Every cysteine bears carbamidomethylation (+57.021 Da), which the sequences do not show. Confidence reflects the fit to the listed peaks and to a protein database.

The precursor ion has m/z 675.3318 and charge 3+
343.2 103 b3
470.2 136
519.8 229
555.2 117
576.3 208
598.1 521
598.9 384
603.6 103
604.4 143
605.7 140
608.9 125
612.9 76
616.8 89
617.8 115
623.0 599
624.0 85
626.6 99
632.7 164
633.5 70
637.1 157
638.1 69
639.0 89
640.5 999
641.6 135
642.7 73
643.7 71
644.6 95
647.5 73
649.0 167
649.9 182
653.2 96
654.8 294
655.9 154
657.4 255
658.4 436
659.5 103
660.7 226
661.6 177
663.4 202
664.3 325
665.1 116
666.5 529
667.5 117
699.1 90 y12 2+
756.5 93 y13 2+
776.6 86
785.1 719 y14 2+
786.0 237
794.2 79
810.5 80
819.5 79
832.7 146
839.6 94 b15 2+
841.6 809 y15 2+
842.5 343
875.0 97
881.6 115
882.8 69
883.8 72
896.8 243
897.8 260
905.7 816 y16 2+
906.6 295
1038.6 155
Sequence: DVQIGDIVTVGECRPLSK plus a calcium ion in place of two protons (+37.947 Da), site not determined (confidence 0.40)
Observed mass: 2022.974 Da

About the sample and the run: Sampled organism(s): Rattus norvegicus. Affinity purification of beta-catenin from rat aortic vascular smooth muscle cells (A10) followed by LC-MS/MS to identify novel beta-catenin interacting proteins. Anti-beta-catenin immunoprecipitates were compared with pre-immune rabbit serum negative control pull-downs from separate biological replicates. Sample details: strain: A10 (ATCC CRL-1476); material: aortic vascular smooth muscle cells; medium: high glucose DMEM with 10% fetal bovine serum; treatment: anti-beta-catenin antibody pull-down; extract: immunoprecipitate eluate. Cleaved with trypsin. Spectra from LTQ Orbitrap Elite, fragmentation method CID. Fragment masses are of low resolution, good to about 0.5 m/z.